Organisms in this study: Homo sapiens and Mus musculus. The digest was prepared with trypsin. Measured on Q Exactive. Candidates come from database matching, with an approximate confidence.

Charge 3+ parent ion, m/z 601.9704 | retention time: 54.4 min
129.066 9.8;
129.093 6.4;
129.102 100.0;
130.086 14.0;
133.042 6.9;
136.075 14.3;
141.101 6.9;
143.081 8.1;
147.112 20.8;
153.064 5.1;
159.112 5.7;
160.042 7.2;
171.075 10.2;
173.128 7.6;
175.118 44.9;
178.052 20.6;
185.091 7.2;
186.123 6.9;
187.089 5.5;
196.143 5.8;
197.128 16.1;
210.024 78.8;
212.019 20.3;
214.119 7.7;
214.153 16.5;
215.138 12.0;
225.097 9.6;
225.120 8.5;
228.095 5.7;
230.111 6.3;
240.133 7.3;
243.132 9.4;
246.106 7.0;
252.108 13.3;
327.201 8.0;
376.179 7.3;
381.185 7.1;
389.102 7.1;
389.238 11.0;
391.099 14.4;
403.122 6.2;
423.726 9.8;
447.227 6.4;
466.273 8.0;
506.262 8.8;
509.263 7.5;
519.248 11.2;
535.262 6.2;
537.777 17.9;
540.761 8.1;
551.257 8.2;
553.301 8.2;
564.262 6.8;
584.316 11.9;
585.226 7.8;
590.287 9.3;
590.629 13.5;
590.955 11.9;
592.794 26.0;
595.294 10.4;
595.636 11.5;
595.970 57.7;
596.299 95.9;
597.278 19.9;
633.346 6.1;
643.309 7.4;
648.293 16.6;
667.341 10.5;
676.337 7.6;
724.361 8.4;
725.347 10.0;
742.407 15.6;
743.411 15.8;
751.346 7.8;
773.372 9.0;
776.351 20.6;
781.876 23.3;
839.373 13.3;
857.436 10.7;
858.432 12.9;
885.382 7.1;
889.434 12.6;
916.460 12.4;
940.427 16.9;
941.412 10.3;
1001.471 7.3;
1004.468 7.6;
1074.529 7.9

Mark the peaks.
- 175.118: y1 +R
- 519.248: y4 +TQD
- 648.293: y5 +E
- 776.351: y6 +Q
- 889.434: y7 +L
- 509.263: y8^2 +K
- 1074.529: y9 +G
- 537.777: y9^2
- 667.341: y11^2 +MK
- 724.361: y12^2 +N
- 781.876: y13^2 +D
- 773.372: y13-NH3^2
- 225.120: b2-NH3
- 585.226: b5-NH3
- 506.262: b9-NH3^2
- 214.153: a2
- 595.970: parent-H2O^3
- 596.299: parent-NH3^3

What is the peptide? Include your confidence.
- QIDNMKGKLQETQDR | secure, 99%

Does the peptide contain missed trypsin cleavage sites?
The sequence shows 2: after K6 and K8.

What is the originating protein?
Transcription initiation factor TFIID subunit 7 (TAF7, Q15545, Homo sapiens), residues 284 to 298 (other genes whose proteins hold it: 1).

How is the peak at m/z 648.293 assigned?
m/z 648.293 is due to y5, that is, the last 5 residues (ETQDR), charge 1+.